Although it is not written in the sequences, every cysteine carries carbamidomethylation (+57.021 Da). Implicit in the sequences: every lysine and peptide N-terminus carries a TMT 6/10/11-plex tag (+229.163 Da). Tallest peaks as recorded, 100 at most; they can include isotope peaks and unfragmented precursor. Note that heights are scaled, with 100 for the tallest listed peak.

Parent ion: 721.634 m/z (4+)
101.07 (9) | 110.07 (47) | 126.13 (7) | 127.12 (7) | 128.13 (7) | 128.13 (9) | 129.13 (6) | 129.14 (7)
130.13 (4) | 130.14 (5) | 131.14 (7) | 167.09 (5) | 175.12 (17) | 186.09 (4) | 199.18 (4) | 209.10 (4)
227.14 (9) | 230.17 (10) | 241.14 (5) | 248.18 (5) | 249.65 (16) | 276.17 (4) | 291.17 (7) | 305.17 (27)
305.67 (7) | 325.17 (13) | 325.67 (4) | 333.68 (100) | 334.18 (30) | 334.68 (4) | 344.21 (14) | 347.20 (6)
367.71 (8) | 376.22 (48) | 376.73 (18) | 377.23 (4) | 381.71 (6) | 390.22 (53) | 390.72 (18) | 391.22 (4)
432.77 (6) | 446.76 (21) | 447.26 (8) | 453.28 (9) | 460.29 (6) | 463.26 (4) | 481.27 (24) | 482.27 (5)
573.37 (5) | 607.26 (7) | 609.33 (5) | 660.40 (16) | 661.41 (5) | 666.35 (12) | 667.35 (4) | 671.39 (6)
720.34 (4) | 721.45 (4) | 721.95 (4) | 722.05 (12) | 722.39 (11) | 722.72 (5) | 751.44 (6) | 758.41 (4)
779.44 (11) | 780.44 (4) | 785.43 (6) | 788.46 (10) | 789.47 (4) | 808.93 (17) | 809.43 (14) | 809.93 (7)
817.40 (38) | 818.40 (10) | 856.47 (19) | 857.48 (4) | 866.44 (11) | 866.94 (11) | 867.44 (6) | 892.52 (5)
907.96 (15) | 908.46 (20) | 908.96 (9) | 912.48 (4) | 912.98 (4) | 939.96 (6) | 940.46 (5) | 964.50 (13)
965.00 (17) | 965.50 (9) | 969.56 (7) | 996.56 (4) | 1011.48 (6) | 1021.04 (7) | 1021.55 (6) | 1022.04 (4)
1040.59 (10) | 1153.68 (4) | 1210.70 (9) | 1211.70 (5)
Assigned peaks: 175.12 y1 +R | 276.17 y2 +T | 347.20 y3 +A | 460.29 y4 +L | 573.37 y5 +L | 660.40 y6 +S | 788.46 y7 +Q | 463.26 y8 2+ +H | 996.56 y9 +A | 758.41 y13 2+ | 866.44 y15 2+ +DT | 939.96 y16 2+ +M(ox) | 344.21 b1 +N | 481.27 b2 +H | 241.14 b2 2+ | 609.33 b3 +Q | 305.17 b3 2+ | 666.35 b4 +G | 333.68 b4 2+ | 779.44 b5 +L | 390.22 b5 2+ | 892.52 b6 +L | 446.76 b6 2+ | 907.96 y16-CH4SO 2+ | 325.17 b4-NH3 2+ | 381.71 b5-NH3 2+ | 453.28 a2 | 751.44 a5 | 186.09 int. QG | 209.10 int. AH | 101.07 immonium Q | 110.07 immonium H | 230.17 intact tag | 126.13 tag reporter | 127.12 tag reporter | 128.13 tag reporter | 128.13 tag reporter | 129.13 tag reporter | 129.14 tag reporter | 130.13 tag reporter | 130.14 tag reporter | 131.14 tag reporter | 305.67 b3 2+ isotope | 325.67 b4-NH3 2+ isotope | 334.18 b4 2+ isotope | 334.68 b4 2+ 2nd isotope | 390.72 b5 2+ isotope | 391.22 b5 2+ 2nd isotope | 447.26 b6 2+ isotope | 482.27 b2 isotope | 661.41 y6 isotope | 667.35 b4 isotope | 780.44 b5 isotope | 789.47 y7 isotope | 866.94 y15 2+ isotope | 867.44 y15 2+ 2nd isotope | 908.46 y16-CH4SO 2+ isotope | 908.96 y16-CH4SO 2+ 2nd isotope | 940.46 y16 2+ isotope
ID: NHQGLLLM(ox)DTTFRDAHQSLLATR - 0.99
Elemental formula: C121[13C]4H204N37[15N]O38S | Cleavages seen: 18 of 22 | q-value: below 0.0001 | Measured neutral mass: 2882.507 Da | Order not shown by the fragments: D9-T10, T11-D14

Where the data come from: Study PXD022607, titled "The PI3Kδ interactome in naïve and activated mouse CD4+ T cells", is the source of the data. Species sampled: Mus musculus. Recorded for this sample: material: CD4+ T cell blasts; extract: streptavidin affinity purification; mixed: p110δ-AviTag vs control pull-down, unstimulated vs TCR-stimulated. Proteins were proteolysed with trypsin. MS/MS on Q Exactive Plus, fragmentation by HCD.